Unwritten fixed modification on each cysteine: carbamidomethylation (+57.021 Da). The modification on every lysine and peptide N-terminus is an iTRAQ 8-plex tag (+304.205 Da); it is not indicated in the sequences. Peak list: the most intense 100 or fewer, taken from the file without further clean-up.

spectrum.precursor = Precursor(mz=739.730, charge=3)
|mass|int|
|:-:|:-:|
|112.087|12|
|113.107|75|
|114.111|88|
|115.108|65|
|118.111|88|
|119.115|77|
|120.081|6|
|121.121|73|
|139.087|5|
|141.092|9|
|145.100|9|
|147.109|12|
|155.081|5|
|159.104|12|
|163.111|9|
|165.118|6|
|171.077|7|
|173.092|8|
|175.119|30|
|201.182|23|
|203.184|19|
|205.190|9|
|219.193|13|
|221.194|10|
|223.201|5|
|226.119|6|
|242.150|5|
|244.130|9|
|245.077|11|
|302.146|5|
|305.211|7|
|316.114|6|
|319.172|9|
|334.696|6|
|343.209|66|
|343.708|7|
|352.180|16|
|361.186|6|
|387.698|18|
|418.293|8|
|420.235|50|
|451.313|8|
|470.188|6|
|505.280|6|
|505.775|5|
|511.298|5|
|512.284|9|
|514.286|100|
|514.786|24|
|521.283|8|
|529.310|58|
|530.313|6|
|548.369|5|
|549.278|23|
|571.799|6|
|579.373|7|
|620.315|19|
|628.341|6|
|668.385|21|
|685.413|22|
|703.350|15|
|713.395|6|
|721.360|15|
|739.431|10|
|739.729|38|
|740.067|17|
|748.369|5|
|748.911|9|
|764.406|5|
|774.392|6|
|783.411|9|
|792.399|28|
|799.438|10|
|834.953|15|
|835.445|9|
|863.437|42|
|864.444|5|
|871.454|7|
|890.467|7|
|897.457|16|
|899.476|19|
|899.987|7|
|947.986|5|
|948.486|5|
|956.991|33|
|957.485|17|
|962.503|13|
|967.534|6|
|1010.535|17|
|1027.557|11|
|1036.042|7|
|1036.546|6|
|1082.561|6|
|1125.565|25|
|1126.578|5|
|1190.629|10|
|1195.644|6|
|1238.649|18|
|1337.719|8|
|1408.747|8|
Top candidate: DEATAAVIDLNDRPIGSR
ID confidence: 0.99
PTMs: only the fixed ones; Elemental formula: C86[13C]7H157N28[15N]O33; Backbone bonds with an ion: 13 of 17; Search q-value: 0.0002; Order not shown by the fragments: L10-D12, P14-I15, G16-S17
Interpreted peaks: 112.087 (immonium R-NH3), 113.107 (tag reporter), 114.111 (tag reporter), 115.108 (tag reporter), 118.111 (tag reporter), 119.115 (tag reporter), 121.121 (tag reporter), 155.081 (int. AT-H2O), 173.092 (int. AT), 175.119 (y1), 226.119 (int. ATA-H2O), 242.150 (int. AAV), 244.130 (int. ATA), 302.146 (y3-NH3), 305.211 (intact tag), 319.172 (y3), 334.696 (y6-NH3(2+)), 343.209 (y6(2+)), 343.708 (y6(2+) M+1), 420.235 (b1), 505.280 (y9-H2O(2+)), 505.775 (y9-NH3(2+)), 511.298 (y5-H2O), 512.284 (y5-NH3), 514.286 (y9(2+)), 514.786 (y9(2+) M+1), 521.283 (a2), 529.310 (y5), 530.313 (y5 M+1), 549.278 (b2), 571.799 (y10(2+)), 620.315 (b3), 628.341 (y11(2+)), 668.385 (y6-NH3), 685.413 (y6), 703.350 (b4-H2O), 713.395 (y13(2+)), 721.360 (b4), 739.729 (p(3+)), 740.067 (p(3+) M+1), 748.911 (y14(2+)), 764.406 (a5), 774.392 (b5-H2O), 783.411 (y7-NH3), 792.399 (b5), 799.438 (y15(2+)), 834.953 (y16(2+)), 835.445 (a6), 863.437 (b6), 864.444 (b6 M+1), 890.467 (y17-H2O(2+)), 897.457 (y8-NH3), 899.476 (y17(2+)), 962.503 (b7), 1010.535 (y9-NH3), 1027.557 (y9), 1125.565 (y10-NH3), 1126.578 (y10-NH3 M+1), 1190.629 (b9), 1238.649 (y11-NH3), 1337.719 (y12-NH3), 1408.747 (y13-NH3)

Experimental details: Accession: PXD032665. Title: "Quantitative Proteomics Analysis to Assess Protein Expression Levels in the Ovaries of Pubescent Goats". Organism of origin: Capra hircus. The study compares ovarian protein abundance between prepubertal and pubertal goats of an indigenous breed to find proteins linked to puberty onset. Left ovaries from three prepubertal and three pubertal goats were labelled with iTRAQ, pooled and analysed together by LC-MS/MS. Conditions of this sample: strain: Anhui white goat; material: ovary; itraq mix: prepubertal and pubertal ovaries. The proteins underwent trypsin digestion. What were the spectra measured on? Q Exactive HF.